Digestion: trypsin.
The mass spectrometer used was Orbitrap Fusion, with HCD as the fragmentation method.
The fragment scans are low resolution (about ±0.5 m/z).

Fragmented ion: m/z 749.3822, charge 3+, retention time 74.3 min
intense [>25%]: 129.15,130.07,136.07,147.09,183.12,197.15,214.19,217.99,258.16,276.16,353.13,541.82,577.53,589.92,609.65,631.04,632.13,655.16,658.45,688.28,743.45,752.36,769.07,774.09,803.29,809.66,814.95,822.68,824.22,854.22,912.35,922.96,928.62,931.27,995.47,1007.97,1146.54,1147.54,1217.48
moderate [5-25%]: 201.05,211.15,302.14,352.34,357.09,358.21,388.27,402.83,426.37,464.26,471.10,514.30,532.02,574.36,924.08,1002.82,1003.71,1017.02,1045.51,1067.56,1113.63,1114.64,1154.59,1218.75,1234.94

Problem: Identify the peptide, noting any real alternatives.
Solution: QIQQMADDVATELDKQLTAK (almost certain)

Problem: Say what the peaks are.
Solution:
- 129.15: y1-H2O
- 147.09: y1
- 201.05: y2-NH3
- 214.19: a2
- 217.99: y2
- 302.14: y3-NH3
- 353.13: b3-NH3
- 541.82: b10-H2O++
- 609.65: y11++
- 688.28: y6
- 743.45: prec-H2O+++
- 774.09: y14++
- 803.29: y7
- 809.66: y15++
- 912.35: b8-H2O
- 1002.82: y18++
- 1045.51: y9
- 1146.54: y10
- 1147.54: y10 isotope
- 1217.48: y11

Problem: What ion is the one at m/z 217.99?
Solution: Ion y2 is the peak at m/z 217.99: the last 2 residues (AK), charge 1+.

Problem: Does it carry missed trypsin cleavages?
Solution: 1, C-terminal to K15.